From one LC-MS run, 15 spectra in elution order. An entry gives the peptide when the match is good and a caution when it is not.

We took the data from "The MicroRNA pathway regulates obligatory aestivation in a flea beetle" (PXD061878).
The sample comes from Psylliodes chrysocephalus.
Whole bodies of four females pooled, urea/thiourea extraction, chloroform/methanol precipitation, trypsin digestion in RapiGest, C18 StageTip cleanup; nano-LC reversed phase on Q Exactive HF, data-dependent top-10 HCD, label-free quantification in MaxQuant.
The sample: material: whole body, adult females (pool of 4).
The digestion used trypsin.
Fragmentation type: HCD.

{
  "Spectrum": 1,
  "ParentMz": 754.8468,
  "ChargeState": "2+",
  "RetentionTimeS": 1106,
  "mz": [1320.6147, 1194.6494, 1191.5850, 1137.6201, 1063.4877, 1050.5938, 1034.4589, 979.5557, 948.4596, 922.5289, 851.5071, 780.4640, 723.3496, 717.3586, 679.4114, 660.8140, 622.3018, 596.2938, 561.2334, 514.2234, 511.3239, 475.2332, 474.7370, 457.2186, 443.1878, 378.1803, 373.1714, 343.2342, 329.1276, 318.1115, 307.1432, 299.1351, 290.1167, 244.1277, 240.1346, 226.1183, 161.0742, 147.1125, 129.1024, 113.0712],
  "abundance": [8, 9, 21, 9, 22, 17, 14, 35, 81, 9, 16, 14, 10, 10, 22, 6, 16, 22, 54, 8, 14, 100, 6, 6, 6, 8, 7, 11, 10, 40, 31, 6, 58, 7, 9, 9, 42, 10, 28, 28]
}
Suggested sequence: [Carbamidomethyl]-MEKDPQTFPAC[Carbamidomethyl]K
Est. probability: 0.85
Next best: none
Annotated peaks:
mz,ion
129.1024,y1-H2O
147.1125,y1
161.0742,a1
226.1183,PQ internal
244.1277,KD internal
290.1167,a2
307.1432,y2
318.1115,b2
329.1276,PAC[Carbamidomethyl] internal
373.1714,EKD internal
378.1803,y3
474.7370,y8++
475.2332,y4
561.2334,b4
596.2938,y10++
622.3018,y5
660.8140,y11++
723.3496,y6
948.4596,y8
1034.4589,b8
1063.4877,y9
1191.5850,y10
1320.6147,y11

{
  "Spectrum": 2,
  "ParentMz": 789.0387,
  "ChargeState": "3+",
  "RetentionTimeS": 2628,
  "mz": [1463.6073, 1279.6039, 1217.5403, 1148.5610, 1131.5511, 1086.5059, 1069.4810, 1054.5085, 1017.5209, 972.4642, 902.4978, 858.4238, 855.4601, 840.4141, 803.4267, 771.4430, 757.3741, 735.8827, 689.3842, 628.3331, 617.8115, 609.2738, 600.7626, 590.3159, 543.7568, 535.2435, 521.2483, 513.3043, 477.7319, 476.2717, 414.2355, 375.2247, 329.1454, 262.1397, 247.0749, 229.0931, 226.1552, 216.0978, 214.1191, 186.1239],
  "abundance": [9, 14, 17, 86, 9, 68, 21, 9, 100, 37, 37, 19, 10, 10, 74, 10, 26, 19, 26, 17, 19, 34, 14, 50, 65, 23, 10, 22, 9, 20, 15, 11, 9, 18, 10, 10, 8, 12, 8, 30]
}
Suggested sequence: [Carbamidomethyl]-KVEVDETNNMMDVNVNTLDK
Est. probability: 0.80
Next best: K[Carbamidomethyl]VEVDETNNMMDVNVNTLDK - 0.10
The fragments leave the site open.
Annotated peaks (best match):
mz,ion
186.1239,b1
214.1191,VN internal
216.0978,TN internal
229.0931,NN internal
247.0749,MD internal
262.1397,y2
329.1454,DVN internal
375.2247,y3
414.2355,b3
476.2717,y4
477.7319,b8-H2O++
513.3043,b4
535.2435,b9-NH3++
543.7568,b9++
590.3159,y5
600.7626,b10-NH3++
609.2738,b10++
628.3331,b5
689.3842,y6
757.3741,b6
803.4267,y7
840.4141,b7-H2O
858.4238,b7
902.4978,y8
972.4642,b8
1017.5209,y9
1069.4810,b9-NH3
1086.5059,b9
1148.5610,y10
1217.5403,b10
1279.6039,y11
1463.6073,b12

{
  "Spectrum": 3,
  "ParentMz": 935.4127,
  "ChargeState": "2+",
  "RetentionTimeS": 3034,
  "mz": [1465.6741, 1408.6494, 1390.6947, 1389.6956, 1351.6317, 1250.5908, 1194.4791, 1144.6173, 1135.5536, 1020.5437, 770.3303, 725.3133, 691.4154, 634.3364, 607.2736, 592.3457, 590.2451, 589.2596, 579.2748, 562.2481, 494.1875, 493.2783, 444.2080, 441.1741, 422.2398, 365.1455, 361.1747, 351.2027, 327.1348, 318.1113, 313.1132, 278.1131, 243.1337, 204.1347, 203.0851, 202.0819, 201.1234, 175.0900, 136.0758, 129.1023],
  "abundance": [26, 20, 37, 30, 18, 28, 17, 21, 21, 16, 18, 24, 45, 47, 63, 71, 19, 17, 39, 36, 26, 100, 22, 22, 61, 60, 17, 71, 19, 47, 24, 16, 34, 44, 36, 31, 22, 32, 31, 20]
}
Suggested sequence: no peptide assigned

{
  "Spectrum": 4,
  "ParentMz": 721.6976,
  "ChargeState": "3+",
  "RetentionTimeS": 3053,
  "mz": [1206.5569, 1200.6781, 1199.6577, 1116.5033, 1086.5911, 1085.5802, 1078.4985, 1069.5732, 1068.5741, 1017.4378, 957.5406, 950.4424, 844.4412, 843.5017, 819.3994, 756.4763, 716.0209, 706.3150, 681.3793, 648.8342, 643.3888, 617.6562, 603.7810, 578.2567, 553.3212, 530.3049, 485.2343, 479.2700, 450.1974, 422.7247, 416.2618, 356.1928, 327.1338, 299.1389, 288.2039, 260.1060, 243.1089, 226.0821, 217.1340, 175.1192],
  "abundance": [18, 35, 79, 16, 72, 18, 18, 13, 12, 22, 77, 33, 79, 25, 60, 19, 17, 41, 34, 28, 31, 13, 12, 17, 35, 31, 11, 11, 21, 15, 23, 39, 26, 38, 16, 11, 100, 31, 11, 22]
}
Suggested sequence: ELAHQ[Ammonia-loss]QIM[Oxidation]QQIYQHQLR
Est. probability: 0.30
Next best: ELAHQQ[Ammonia-loss]IM[Oxidation]QQIYQHQLR - 0.30; ELAHQQIM[Oxidation]Q[Ammonia-loss]QIYQHQLR - 0.05
The fragments leave the site open.
Annotated peaks (best match):
mz,ion
175.1192,y1
288.2039,y2
416.2618,y3
422.7247,y6++
479.2700,y7++
553.3212,y4
603.7810,b10++
681.3793,y5
716.0209,parent-NH3+++
844.4412,y6
950.4424,b8
1078.4985,b9
1085.5802,y8
1206.5569,b10

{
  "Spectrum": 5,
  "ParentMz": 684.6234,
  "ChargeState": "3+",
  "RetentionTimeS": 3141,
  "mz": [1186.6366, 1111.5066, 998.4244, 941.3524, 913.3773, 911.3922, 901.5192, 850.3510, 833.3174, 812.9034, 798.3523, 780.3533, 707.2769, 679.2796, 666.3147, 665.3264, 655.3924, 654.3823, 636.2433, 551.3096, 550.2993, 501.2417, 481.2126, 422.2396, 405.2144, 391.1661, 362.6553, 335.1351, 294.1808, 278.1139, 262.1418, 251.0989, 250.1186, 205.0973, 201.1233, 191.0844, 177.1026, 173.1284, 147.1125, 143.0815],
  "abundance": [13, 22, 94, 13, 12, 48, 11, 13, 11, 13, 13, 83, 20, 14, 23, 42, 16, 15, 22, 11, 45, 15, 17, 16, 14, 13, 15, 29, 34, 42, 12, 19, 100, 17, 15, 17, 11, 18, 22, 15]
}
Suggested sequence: [Carbamidomethyl]-GYGFGGGAGC[Carbamidomethyl]LSMDDGAQFK
Est. probability: 0.65
Next best: none
Annotated peaks:
mz,ion
147.1125,y1
173.1284,LS-CO internal
177.1026,GF-CO internal
201.1233,LS internal
205.0973,GF internal
250.1186,a2
278.1139,b2
294.1808,y2
335.1351,b3
405.2144,y3-NH3
422.2396,y3
550.2993,y5
665.3264,y6
780.3533,y7
911.3922,y8
941.3524,b10
998.4244,y9
1111.5066,y10

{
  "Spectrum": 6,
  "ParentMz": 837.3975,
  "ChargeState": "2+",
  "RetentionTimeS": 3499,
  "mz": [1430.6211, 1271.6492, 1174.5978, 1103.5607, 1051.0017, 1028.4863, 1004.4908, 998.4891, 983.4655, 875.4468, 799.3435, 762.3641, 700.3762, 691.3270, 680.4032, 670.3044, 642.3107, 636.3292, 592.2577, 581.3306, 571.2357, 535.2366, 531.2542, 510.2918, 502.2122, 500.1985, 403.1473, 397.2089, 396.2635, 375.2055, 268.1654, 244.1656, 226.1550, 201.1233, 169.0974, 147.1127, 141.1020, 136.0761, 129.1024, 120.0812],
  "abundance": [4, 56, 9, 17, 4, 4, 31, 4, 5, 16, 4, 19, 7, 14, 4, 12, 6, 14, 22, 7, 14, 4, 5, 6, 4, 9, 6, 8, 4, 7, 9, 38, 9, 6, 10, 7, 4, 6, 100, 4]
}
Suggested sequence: C[Pyro-carbamidomethyl]MKPAVELAVGC[Carbamidomethyl]MPK
Est. probability: 0.75
Next best: none
Annotated peaks:
mz,ion
129.1024,y1-H2O
141.1020,PA-CO internal
147.1127,y1
169.0974,PA internal
226.1550,y2-H2O
244.1656,y2
268.1654,PAV internal
375.2055,y3
396.2635,KPAV internal
397.2089,PAVE internal
403.1473,b3
500.1985,b4
510.2918,PAVEL internal
535.2366,y4
571.2357,b5
581.3306,PAVELA internal
592.2577,y5
636.3292,y12++
642.3107,a6
670.3044,b6
691.3270,y6
700.3762,y13++
762.3641,y7
799.3435,b7
875.4468,y8
983.4655,b9
1004.4908,y9
1103.5607,y10
1174.5978,y11
1271.6492,y12
1430.6211,b13

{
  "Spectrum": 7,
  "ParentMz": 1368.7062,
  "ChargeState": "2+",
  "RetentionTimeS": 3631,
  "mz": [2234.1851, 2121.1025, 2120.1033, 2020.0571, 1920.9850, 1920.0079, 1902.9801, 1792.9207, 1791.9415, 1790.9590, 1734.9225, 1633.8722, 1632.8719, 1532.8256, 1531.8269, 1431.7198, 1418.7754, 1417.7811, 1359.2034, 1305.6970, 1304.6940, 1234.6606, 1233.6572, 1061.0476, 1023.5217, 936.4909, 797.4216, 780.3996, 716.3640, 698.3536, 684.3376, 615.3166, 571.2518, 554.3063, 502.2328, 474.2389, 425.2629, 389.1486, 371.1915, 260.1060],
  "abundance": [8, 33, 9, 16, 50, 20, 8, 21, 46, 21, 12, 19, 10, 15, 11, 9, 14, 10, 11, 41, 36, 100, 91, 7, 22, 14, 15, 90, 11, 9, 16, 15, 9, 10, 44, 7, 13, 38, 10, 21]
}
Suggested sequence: MQELITVEGTTN[Deamidated]LAPISGVPEEHIR selected as M+1
Est. probability: 0.90
Next best: none
Annotated peaks:
mz,ion
260.1060,b2
371.1915,QEL internal
389.1486,b3
425.2629,y3
474.2389,a4
502.2328,b4
554.3063,y4
615.3166,b5
698.3536,b6-H2O
716.3640,b6
780.3996,y6
797.4216,b7-H2O
936.4909,y8
1023.5217,y9
1061.0476,y20++
1233.6572,y11
1234.6606,y11 13C
1304.6940,y12
1305.6970,y12 13C
1359.2034,parent-H2O++
1417.7811,y13
1418.7754,y13 13C
1431.7198,b13
1532.8256,y14
1633.8722,y15
1734.9225,y16
1791.9415,y17
1902.9801,y18-H2O
1920.9850,y18
2020.0571,y19
2121.1025,y20
2234.1851,y21

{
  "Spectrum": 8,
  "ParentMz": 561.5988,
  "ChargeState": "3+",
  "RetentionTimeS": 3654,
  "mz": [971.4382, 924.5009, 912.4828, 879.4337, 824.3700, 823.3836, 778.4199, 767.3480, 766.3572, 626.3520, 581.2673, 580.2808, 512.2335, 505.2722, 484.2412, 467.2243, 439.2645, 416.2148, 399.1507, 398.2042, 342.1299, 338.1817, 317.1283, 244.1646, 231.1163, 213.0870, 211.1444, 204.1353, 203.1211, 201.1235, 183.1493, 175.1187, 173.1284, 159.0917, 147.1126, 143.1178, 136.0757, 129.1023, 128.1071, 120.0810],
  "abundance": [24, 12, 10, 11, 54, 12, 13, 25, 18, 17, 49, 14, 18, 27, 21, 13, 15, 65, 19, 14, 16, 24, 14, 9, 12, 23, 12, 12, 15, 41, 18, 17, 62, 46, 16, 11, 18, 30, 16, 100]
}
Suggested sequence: VTPDEGLFGWNQ[Deamidated]YR
Est. probability: 0.95
Next best: none
Annotated peaks:
mz,ion
120.0810,F immonium
136.0757,Y immonium
159.0917,W immonium
173.1284,a2
175.1187,y1
201.1235,b2
213.0870,PD internal
338.1817,y2
342.1299,PDE internal
399.1507,PDEG internal
467.2243,y3
512.2335,PDEGL internal
581.2673,y4
767.3480,y5
824.3700,y6
971.4382,y7

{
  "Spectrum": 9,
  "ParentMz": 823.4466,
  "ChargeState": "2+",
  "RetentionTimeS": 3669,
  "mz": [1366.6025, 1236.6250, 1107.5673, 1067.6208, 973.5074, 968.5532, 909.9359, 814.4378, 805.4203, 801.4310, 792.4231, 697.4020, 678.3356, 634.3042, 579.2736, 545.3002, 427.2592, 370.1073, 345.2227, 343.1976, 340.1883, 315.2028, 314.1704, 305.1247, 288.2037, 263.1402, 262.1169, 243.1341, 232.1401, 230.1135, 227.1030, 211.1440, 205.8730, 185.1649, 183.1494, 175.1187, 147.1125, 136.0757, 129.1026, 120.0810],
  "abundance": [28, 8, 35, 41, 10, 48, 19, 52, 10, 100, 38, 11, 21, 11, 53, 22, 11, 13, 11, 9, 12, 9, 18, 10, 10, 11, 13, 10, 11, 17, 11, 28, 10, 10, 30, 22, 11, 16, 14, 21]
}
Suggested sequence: TGAIVDVPVGEQILGR plus a sodium ion in place of a proton (+21.982 Da), site not determined
Est. probability: 0.40
Next best: none
Annotated peaks:
mz,ion
175.1187,y1
230.1135,b3
232.1401,y2
315.2028,a4
343.1976,b4
345.2227,y3
579.2736,b6
678.3356,b7
697.4020,y6-H2O
814.4378,parent-H2O++
968.5532,y9
1067.6208,y10

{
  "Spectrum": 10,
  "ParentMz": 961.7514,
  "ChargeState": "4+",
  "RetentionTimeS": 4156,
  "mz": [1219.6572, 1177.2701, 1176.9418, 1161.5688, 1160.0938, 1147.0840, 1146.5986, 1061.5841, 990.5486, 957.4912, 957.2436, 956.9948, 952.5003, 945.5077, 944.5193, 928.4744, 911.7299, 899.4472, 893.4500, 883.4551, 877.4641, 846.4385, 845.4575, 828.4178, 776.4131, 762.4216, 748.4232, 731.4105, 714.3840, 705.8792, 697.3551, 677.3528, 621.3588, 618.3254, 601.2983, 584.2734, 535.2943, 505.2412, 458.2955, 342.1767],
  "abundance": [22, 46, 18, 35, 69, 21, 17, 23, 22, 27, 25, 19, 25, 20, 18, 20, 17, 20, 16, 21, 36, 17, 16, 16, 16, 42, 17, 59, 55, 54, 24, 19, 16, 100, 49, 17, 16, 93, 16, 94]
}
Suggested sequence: no confident match

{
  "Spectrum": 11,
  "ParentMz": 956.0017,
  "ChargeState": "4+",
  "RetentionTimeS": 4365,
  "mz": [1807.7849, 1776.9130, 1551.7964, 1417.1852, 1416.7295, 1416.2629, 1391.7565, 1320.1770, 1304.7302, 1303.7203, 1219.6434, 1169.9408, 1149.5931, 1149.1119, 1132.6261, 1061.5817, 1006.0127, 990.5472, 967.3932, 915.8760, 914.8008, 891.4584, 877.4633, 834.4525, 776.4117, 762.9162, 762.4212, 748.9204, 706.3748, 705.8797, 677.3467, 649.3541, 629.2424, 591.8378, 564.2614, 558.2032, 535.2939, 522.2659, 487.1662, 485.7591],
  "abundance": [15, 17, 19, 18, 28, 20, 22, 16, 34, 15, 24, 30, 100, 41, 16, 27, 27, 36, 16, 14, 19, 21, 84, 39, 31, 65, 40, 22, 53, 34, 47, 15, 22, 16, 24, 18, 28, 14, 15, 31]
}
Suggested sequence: AELPSHVVHVLNNLPTSVHPMSQ[Deamidated]LSAAITVLNSESK
Est. probability: 0.60
Next best: AELPSHVVHVLN[Deamidated]NLPTSVHPMSQLSAAITVLNSESK - 0.15
The fragments leave the site open.
Annotated peaks (best match):
mz,ion
485.7591,b9++
522.2659,PTSVH internal
535.2939,b10++
564.2614,y5
591.8378,b11++
677.3467,y6
705.8797,b13++
706.3748,b13++ 13C
762.4212,b14++
762.9162,b14++ 13C
776.4117,y7
877.4633,y8
990.5472,y9
1061.5817,y10
1132.6261,y11
1149.5931,y22++
1169.9408,y33+++
1219.6434,y12
1320.1770,y25++
1776.9130,y17

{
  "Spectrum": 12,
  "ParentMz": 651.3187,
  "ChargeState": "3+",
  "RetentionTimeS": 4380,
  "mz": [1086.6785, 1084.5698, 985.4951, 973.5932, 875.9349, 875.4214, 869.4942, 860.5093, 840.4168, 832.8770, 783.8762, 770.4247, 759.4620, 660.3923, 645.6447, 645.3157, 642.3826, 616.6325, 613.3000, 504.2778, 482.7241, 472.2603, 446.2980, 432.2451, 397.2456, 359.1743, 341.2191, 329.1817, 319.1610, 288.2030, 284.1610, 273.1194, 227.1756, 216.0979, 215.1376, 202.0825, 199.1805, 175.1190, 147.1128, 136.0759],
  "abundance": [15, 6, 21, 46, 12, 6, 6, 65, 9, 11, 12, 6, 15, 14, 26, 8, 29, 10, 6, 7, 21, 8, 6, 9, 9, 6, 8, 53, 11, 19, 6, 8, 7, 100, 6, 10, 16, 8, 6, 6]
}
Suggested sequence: NSALAILQDIQQDSEIR + a calcium ion in place of two protons (+37.947 Da) (site open)
Est. probability: 0.40
Next best: none
Annotated peaks:
mz,ion
175.1190,y1
202.0825,b2
273.1194,b3
288.2030,y2
504.2778,y4
613.3000,y16+++
645.3157,parent-H2O+++
645.6447,parent-NH3+++
783.8762,y13++
840.4168,y14++
875.4214,y7
875.9349,y15++

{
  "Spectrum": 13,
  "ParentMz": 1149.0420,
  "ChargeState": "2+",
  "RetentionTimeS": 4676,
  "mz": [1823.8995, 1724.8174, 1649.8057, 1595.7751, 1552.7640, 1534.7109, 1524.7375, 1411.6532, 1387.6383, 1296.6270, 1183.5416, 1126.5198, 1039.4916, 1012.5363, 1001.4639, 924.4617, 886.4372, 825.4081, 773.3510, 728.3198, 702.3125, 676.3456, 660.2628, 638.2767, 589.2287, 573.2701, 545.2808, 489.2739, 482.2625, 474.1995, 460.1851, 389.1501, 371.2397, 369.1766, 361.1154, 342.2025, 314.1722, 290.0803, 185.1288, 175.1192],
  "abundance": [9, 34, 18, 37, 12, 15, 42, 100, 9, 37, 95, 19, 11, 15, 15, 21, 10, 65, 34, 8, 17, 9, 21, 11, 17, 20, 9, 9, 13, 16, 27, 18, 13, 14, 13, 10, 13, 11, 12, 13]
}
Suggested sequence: IAEC[Carbamidomethyl]VEAIDIGSDTFC[Carbamidomethyl]S[Formyl]LIR
Est. probability: 0.85
Next best: none
Annotated peaks:
mz,ion
175.1192,y1
185.1288,b2
290.0803,EC[Carbamidomethyl] internal
314.1722,b3
342.2025,IDI internal
361.1154,AEC[Carbamidomethyl] internal
389.1501,EC[Carbamidomethyl]V internal
460.1851,AEC[Carbamidomethyl]V internal
474.1995,b4
573.2701,b5
676.3456,y5
702.3125,b6
773.3510,b7
886.4372,b8
924.4617,y7
1001.4639,b9
1039.4916,y8
1126.5198,y9
1183.5416,y10
1296.6270,y11
1411.6532,y12
1524.7375,y13
1595.7751,y14
1724.8174,y15
1823.8995,y16

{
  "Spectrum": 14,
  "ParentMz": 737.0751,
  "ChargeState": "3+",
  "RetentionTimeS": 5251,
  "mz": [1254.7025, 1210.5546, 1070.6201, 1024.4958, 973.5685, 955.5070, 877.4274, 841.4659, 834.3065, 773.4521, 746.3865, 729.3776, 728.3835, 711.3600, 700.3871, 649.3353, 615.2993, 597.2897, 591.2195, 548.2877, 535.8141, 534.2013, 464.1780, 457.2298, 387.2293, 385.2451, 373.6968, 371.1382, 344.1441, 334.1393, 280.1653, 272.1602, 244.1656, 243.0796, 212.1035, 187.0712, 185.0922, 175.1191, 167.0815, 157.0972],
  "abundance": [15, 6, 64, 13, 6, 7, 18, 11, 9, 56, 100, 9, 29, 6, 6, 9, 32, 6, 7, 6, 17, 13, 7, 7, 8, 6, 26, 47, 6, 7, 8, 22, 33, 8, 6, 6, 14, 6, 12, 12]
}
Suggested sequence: [Carbamidomethyl]-TLLDDLLNPSPSLPLSSITR
Est. probability: 0.60
Next best: none
Annotated peaks:
mz,ion
157.0972,PS-CO internal
167.0815,PS-H2O internal
175.1191,y1
185.0922,PS internal
212.1035,NP internal
244.1656,a2
272.1602,b2
344.1441,LDD internal
385.2451,b3
387.2293,y7++
457.2298,LLDD internal
535.8141,y10++
597.2897,b5-H2O
615.2993,b5
700.3871,a6
728.3835,b6
773.4521,y7
841.4659,b7
955.5070,b8
973.5685,y9
1070.6201,y10
1254.7025,y12

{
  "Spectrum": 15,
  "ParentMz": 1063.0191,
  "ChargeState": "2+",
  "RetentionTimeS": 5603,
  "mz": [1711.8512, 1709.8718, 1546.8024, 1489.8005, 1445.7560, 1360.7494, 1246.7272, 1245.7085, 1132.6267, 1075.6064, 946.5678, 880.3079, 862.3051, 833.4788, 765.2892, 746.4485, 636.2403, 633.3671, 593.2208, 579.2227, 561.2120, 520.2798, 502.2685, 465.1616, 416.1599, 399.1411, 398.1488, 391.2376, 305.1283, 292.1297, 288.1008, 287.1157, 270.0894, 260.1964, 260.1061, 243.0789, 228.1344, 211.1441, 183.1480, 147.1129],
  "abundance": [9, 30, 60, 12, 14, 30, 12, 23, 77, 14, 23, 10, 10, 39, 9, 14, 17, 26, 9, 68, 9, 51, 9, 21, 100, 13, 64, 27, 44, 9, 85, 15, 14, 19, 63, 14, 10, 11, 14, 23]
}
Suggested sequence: [Formyl]-QMQYGEDLGELSLIEMLK
Est. probability: 0.75
Next best: none
Annotated peaks:
mz,ion
147.1129,y1
260.1061,a2
260.1964,y2
270.0894,b2-H2O
288.1008,b2
292.1297,QY internal
391.2376,y3
398.1488,b3-H2O
416.1599,b3
465.1616,YGED internal
502.2685,y4-H2O
520.2798,y4
561.2120,b4-H2O
579.2227,b4
633.3671,y5
636.2403,b5
746.4485,y6
765.2892,b6
833.4788,y7
862.3051,b7-H2O
880.3079,b7
946.5678,y8
1075.6064,y9
1132.6267,y10
1245.7085,y11
1360.7494,y12
1546.8024,y14
1709.8718,y15